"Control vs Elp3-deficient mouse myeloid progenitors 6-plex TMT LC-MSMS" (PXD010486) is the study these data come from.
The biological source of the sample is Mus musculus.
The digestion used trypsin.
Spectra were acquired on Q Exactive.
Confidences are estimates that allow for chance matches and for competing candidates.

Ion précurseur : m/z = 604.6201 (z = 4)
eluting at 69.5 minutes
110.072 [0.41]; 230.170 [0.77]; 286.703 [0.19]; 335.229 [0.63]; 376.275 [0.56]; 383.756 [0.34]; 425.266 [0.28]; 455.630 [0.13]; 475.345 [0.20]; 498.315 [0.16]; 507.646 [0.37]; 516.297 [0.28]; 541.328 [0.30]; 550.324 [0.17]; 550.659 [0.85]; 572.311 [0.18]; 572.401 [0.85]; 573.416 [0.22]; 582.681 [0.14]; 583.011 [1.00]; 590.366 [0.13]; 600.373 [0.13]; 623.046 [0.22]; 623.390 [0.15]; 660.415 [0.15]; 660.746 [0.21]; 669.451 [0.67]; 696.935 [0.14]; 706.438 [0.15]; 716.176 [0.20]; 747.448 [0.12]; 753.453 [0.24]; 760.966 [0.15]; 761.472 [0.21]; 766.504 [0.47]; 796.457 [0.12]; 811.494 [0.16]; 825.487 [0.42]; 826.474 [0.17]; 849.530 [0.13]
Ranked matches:
1) (+229.16)-K(+229.16)FDK(+229.16)WQEPPPVK(+229.16) | very high
Molecular formula: C104[13C]16H187N21[15N]4O26
Precursor error: +0.6 ppm
Matched intensity: 67%
Bonds covered: 8 of 11
Protein's organism: Mus musculus
Order taken from the database: K1-D3, K4-W5
Ion assignments: 583.011 b8+++, 572.401 y3, 550.659 b7+++, 230.170 tag ion, 669.451 y4, 335.229 y4++, 376.275 y1, 766.504 y5, 825.487 b7++, 507.646 b6+++, 383.756 y5++, 425.266 b3++, 761.472 b6++ M+1, 475.345 y2, 286.703 y3++, 760.966 b6++, 696.935 b5++, 849.530 b3